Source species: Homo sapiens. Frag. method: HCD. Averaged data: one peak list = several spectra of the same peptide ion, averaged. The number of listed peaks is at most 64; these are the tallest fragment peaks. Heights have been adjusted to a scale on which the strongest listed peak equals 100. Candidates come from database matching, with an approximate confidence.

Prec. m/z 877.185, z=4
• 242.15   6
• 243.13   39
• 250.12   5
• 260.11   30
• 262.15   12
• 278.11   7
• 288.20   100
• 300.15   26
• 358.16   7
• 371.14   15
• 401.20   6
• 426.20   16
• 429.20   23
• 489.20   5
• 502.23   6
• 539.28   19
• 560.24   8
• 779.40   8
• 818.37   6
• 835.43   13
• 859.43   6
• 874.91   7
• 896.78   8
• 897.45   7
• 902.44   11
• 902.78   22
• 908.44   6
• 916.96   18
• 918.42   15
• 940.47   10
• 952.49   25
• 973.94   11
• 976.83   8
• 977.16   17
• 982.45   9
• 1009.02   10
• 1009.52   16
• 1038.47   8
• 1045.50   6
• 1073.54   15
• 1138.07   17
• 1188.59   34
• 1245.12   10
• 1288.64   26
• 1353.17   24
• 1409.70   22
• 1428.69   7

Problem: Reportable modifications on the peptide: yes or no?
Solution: Negative.

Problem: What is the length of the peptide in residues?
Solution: It contains 29 residues.

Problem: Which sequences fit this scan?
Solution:
1) ADLEMQIESLTEELAYLKKNHEEEMKDLR (confident)

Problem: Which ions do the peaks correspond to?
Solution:
* 288.20 = y2
* 1428.69 = y11
* 835.43 = y13 2+
* 916.96 = y14 2+
* 952.49 = y15 2+
* 1009.02 = y16 2+
* 1073.54 = y17 2+
* 1138.07 = y18 2+
* 1188.59 = y19 2+
* 1245.12 = y20 2+
* 1288.64 = y21 2+
* 859.43 = y21 3+
* 1353.17 = y22 2+
* 902.44 = y22 3+
* 1409.70 = y23 2+
* 300.15 = b3
* 429.20 = b4
* 560.24 = b5
* 908.44 = y14-NH3 2+
* 401.20 = a4
* 242.15 = int(QI)
* 243.13 = int(LE)
* 260.11 = int(MQ)
* 358.16 = int(DLE)
* 489.20 = int(DLEM)
* 502.23 = int(LEMQ)
* 902.78 = y22 3+ isotope
* 1009.52 = y16 2+ isotope

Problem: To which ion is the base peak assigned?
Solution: m/z 288.20: y2, the last 2 residues (LR), charge 1+.

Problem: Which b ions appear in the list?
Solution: b3, b4 and b5.